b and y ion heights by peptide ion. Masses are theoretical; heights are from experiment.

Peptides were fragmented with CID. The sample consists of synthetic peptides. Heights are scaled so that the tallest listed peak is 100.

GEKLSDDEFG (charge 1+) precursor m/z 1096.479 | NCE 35
428.250	34	b4
515.282	10	b5
630.309	46	b6
669.236	2	y6
745.336	52	b7
782.320	14	y7
874.379	58	b8
910.415	53	y8
1021.447	100	b9
1039.458	5	y9

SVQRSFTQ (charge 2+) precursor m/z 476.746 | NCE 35
147.076	21	y1
187.108	27	b2
248.124	44	y2
315.166	7	b3
383.696	62	y6++
395.193	15	y3
403.711	6	b7++
433.230	8	y7++
471.267	12	b4
558.299	11	b5
638.326	25	y5
705.368	67	b6
766.384	100	y6
806.416	84	b7

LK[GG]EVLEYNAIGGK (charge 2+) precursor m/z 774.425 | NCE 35
261.156	16	y3
356.229	20	b2
374.240	10	y4
445.277	8	y5
485.272	31	b3
559.320	19	y6
584.340	31	b4
587.809	1	b9++
644.351	1	b10++
672.862	1	b11++
697.424	30	b5
717.883	46	y12++
722.383	49	y7
826.467	22	b6
851.426	58	y8
964.510	79	y9
989.530	12	b7
1063.578	56	y10
1103.573	5	b8
1174.610	16	b9
1192.621	100	y11
1287.694	25	b10
1344.716	4	b11
1401.737	2	b12

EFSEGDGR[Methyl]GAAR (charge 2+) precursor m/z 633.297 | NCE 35
246.156	5	y2
277.118	6	b2
301.180	99	y6++
358.694	6	y7++
364.150	1	b3
374.215	14	y4
387.204	29	y8++
446.693	5	b8++
451.726	7	y9++
475.204	3	b9++
493.193	1	b4
495.242	15	y10++
544.331	6	y5
550.214	1	b5
568.776	68	y11++
601.353	100	y6
665.241	6	b6
722.263	1	b7
892.380	3	b8
902.444	1	y9
949.401	2	b9
989.476	4	y10
1020.438	5	b10
1091.475	15	b11
1136.544	3	y11

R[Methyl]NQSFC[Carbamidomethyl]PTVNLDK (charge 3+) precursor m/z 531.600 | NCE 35
207.116	3	b3++
250.632	2	b4++
262.140	2	y2
285.167	2	b2
324.167	10	b5++
375.224	1	y3
393.721	40	y7++
404.182	100	b6++
413.226	6	b3
452.708	3	b7++
473.737	33	y8++
489.267	6	y4
500.258	15	b4
503.232	21	b8++
547.271	4	y9++
552.766	2	b9++
588.335	3	y5
590.787	1	y10++
609.788	1	b10++
647.326	26	b5
666.330	6	b11++
689.383	3	y6
723.843	3	b12++
786.436	80	y7
807.357	15	b6
946.466	14	y8

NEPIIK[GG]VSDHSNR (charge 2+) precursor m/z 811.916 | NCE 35
341.146	2	b3
376.194	3	y3
454.230	3	b4
454.764	2	b7++
513.253	23	y4
528.763	1	y8++
567.314	5	b5
585.305	8	y9++
628.280	7	y5
641.847	1	y10++
667.839	3	b11++
690.373	100	y11++
715.312	20	y6
754.894	12	y12++
814.380	1	y7
908.520	4	b7
995.552	2	b8
1056.518	16	y8
1110.579	4	b9
1169.602	9	y9
1247.638	3	b10
1282.686	1	y10
1334.670	1	b11
1379.739	5	y11
1448.713	2	b12

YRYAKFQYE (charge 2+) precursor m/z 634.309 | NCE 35
311.124	53	y2
320.172	24	b2
341.687	5	b5++
415.221	13	b6++
439.182	18	y3
474.727	3	y7++
479.251	26	b7++
483.235	22	b3
552.777	12	y8++
554.272	63	b4
560.782	99	b8++
586.251	15	y4
682.367	100	b5
714.346	14	y5
785.383	6	y6
829.436	48	b6
948.446	19	y7
957.494	83	b7
1120.557	1	b8

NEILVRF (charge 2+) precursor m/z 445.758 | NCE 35
166.086	13	y1
244.093	58	b2
322.187	25	y2
324.216	3	y5++
357.177	69	b3
363.219	43	b6++
388.737	3	y6++
421.256	33	y3
470.261	21	b4
534.340	92	y4
569.329	13	b5
647.424	100	y5
725.430	28	b6

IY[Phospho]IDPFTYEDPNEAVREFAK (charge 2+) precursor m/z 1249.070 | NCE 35
357.121	2	b2
470.205	1	b3
585.232	11	b4
638.320	2	y11++
650.362	3	y5
749.430	2	y6
820.468	5	y7
829.353	4	b6
834.897	3	y14++
930.401	3	b7
949.510	3	y8
956.957	100	y16++
1014.471	5	y17++
1071.013	5	y18++
1093.464	5	b8
1160.606	67	y10
1176.017	1	b19++
1192.528	2	y19++
1222.507	4	b9
1275.633	7	y11
1337.534	17	b10
1404.675	3	y12
1567.739	6	y13
1668.786	4	y14
1912.908	9	y16

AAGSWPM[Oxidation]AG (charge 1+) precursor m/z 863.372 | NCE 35
294.112	2	y3
391.165	100	y4
473.214	1	b5
570.267	2	b6
577.244	11	y5
664.276	2	y6
717.302	11	b7
721.297	9	y7
788.340	20	b8
792.334	2	y8